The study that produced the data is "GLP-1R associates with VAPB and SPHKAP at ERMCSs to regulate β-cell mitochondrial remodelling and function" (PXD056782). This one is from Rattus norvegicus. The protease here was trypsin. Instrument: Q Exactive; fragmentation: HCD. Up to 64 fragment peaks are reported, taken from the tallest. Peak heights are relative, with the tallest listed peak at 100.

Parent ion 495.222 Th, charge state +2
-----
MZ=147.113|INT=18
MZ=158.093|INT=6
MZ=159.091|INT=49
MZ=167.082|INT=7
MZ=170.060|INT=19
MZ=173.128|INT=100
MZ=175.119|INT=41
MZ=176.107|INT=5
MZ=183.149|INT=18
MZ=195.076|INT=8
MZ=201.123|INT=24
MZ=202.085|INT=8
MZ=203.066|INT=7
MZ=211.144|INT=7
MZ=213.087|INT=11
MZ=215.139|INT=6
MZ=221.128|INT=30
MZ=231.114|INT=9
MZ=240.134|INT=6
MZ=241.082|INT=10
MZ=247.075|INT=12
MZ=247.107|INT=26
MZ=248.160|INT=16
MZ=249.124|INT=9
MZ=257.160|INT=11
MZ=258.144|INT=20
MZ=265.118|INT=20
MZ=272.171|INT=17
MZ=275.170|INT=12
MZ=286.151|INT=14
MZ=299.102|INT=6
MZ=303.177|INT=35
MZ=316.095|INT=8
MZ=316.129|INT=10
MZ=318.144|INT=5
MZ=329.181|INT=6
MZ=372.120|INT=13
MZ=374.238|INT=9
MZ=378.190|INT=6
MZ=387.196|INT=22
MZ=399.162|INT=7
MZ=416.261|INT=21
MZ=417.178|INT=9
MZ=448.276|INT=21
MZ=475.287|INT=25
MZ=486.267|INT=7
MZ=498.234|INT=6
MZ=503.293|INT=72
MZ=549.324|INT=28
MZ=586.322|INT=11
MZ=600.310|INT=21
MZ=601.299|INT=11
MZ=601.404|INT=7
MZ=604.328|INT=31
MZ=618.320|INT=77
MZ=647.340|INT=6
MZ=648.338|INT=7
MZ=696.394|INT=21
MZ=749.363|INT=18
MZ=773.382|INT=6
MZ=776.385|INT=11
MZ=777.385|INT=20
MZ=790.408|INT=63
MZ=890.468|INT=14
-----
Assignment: (pyro)-QEMDSLQR, probability 99%
Modifications: cyclisation to pyroglutamate on the N-terminus
Chemical formula: C39H64N12O16S
Explained intensity: 31%
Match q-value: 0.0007
Neutral mass: 988.429 Da
Order not fixed by the main ion series: Q1-E2
Matched peaks: 158.093 y1-17, 175.119 y1, 213.087 a2, 241.082 b2, 286.151 y2-17, 303.177 y2, 329.181 internal-SLQ, 372.120 b3, 416.261 y3, 486.267 y4-17, 503.293 y4, 600.310 y5-18, 601.299 y5-17, 618.320 y5, 749.363 y6